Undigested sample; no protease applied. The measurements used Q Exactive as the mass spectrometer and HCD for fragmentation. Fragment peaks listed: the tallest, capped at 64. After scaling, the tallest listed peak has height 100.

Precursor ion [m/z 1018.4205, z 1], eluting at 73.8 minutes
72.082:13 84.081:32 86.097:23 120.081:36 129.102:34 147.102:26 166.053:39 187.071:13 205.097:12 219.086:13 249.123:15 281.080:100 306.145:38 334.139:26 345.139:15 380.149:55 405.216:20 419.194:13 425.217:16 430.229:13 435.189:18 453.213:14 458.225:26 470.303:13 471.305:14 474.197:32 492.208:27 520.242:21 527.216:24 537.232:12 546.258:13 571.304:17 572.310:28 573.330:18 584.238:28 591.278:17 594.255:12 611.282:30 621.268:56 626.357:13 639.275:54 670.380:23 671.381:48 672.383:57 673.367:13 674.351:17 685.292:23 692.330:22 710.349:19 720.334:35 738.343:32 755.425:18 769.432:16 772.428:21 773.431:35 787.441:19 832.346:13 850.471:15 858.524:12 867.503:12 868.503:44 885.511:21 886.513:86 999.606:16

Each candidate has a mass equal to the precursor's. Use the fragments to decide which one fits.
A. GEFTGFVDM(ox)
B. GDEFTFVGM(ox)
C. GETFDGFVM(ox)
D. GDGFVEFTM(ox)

A - GEFTGFVDM(ox). Count of matched b and y ions: 13 for A, 1 for B, 5 for C and 1 for D.

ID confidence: high
Peak identities: [(166.05, "y1 +M(ox)"), (281.08, "y2 +D"), (380.15, "y3 +V"), (527.22, "y4 +F"), (584.24, "y5 +G"), (685.29, "y6 +T"), (832.35, "y7 +F"), (187.07, "b2 +GE"), (334.14, "b3 +F"), (435.19, "b4 +T"), (492.21, "b5 +G"), (639.28, "b6 +F"), (738.34, "b7 +V"), (520.24, "y5-CH4SO"), (474.20, "b5-H2O"), (621.27, "b6-H2O"), (720.33, "b7-H2O"), (306.15, "a3"), (611.28, "a6"), (710.35, "a7"), (405.22, "int TGFV"), (419.19, "int GFVD"), (453.21, "int FTGF"), (72.08, "V immonium"), (120.08, "F immonium")]